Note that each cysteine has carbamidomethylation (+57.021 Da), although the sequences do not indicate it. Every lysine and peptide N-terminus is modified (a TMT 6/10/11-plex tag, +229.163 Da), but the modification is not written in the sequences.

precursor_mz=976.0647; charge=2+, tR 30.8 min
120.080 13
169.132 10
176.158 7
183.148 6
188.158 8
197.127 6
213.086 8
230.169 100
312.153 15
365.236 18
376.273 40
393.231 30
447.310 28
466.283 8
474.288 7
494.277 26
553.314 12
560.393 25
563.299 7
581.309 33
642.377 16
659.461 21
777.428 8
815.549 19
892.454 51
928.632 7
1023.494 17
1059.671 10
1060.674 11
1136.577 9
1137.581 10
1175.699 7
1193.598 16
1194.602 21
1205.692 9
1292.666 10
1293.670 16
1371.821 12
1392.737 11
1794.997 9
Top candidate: YTSPVDMLGVVLAK, very high
PTMs: only the fixed ones | Elemental formula: C84[13C]8H153N17[15N]2O24S | Precursor error: -6.0 ppm | Intensity explained: 82% | Cleavages seen: 12 of 13 | Neutral mass: 1950.115 Da | Residues the ladder does not order: P4-V5
Fragment ions: 376.273 = y1; 447.310 = y2; 560.393 = y3; 659.461 = y4; 815.549 = y6; 928.632 = y7; 1059.671 = y8; 393.231 = b1; 494.277 = b2; 581.309 = b3; 777.428 = b5; 892.454 = b6; 1023.494 = b7; 1136.577 = b8; 1193.598 = b9; 1292.666 = b10; 563.299 = b3-H2O; 365.236 = a1; 466.283 = a2; 553.314 = a3; 169.132 = internal PV-CO; 197.127 = internal PV; 312.153 = internal PVD; 230.169 = cleaved tag; 1060.674 = y8 iso1; 1137.581 = b8 iso1; 1194.602 = b9 iso1

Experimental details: They suggest casein labelled with tandem mass tags (TMT) and measured in four runs, possibly as a method or standard test. enzyme=trypsin. The fragments were produced by HCD.